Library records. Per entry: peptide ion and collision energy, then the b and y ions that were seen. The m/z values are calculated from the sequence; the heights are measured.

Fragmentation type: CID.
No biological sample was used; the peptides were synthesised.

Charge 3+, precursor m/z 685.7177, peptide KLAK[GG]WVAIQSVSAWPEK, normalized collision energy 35
(242.186, 3) b2
(276.155, 2) y2
(313.223, 3) b3
(315.666, 1) y5++
(371.224, 2) b5++
(373.208, 30) y3
(408.716, 2) y7++
(420.758, 2) b6++
(456.277, 4) b7++
(512.819, 18) b8++
(516.261, 5) y9++
(555.361, 16) b4
(559.287, 22) y4
(572.803, 8) y10++
(576.848, 28) b9++
(608.322, 4) y11++
(620.364, 25) b10++
(630.325, 15) y5
(657.856, 19) y12++
(669.898, 24) b11++
(713.414, 16) b12++
(717.357, 35) y6
(741.441, 6) b5
(748.933, 22) b13++
(750.896, 3) y13++
(816.425, 17) y7
(840.509, 8) b6
(841.972, 100) b14++
(871.965, 4) y14++
(890.499, 5) b15++
(903.457, 25) y8
(907.483, 5) y15++
(911.546, 8) b7
(955.020, 12) b16++
(964.025, 5) y16++
(1024.630, 4) b8
(1031.516, 11) y9
(1144.600, 2) y10
(1215.637, 2) y11

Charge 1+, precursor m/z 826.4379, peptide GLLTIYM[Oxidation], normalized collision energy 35
(284.197, 6) b3
(329.117, 100) y2
(385.245, 21) b4
(442.201, 44) y3
(498.329, 90) b5
(543.248, 71) y4
(656.332, 46) y5
(661.392, 92) b6

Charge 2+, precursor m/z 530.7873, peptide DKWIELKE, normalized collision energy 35
(244.129, 24) b2
(272.150, 3) b4++
(276.155, 17) y2
(316.187, 2) y5++
(389.239, 52) y3
(409.226, 4) y6++
(430.208, 43) b3
(457.261, 8) b7++
(473.274, 79) y7++
(518.282, 43) y4
(543.293, 38) b4
(631.366, 60) y5
(672.335, 36) b5
(785.419, 54) b6
(817.445, 100) y6
(913.514, 32) b7

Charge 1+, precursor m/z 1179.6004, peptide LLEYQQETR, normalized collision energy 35
(405.209, 1) y3
(519.281, 2) b4
(533.268, 3) y4
(647.340, 2) b5
(661.326, 4) y5
(775.398, 5) b6
(824.390, 100) y6
(904.441, 5) b7
(953.432, 8) y7
(1005.489, 3) b8
(1066.516, 4) y8

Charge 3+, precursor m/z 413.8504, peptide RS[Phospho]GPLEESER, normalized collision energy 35
(175.119, 23) y1
(196.100, 2) y3++
(239.594, 2) b4++
(260.622, 17) y4++
(296.136, 18) b5++
(304.162, 12) y2
(324.107, 3) b2
(325.143, 26) y5++
(360.657, 70) b6++
(381.128, 58) b3
(391.194, 61) y3
(425.179, 28) b7++
(430.211, 8) y7++
(458.722, 3) y8++
(468.695, 12) b8++
(478.181, 35) b4
(520.236, 100) y4
(533.216, 7) b9++
(542.221, 5) y9++
(591.265, 46) b5
(649.279, 22) y5
(720.308, 18) b6

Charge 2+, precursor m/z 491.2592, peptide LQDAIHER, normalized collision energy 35
(175.119, 6) y1
(242.150, 19) b2
(277.656, 2) y4++
(304.162, 9) y2
(339.682, 2) b6++
(357.177, 12) b3
(370.688, 9) y6++
(428.214, 8) b4
(434.717, 16) y7++
(441.220, 36) y3
(541.298, 4) b5
(554.305, 17) y4
(625.342, 21) y5
(678.357, 8) b6
(740.369, 100) y6
(807.400, 10) b7
(868.427, 2) y7

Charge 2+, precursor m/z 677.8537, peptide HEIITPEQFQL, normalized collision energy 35
(260.160, 7) y2
(267.109, 3) b2
(380.193, 10) b3
(407.229, 10) y3
(474.743, 6) b8++
(493.277, 65) b4
(535.287, 7) y4
(548.277, 37) b9++
(594.325, 100) b5
(612.306, 93) b10++
(761.383, 99) y6
(820.420, 13) b7
(862.430, 56) y7
(948.479, 42) b8
(975.515, 6) y8
(1095.547, 22) b9
(1223.605, 1) b10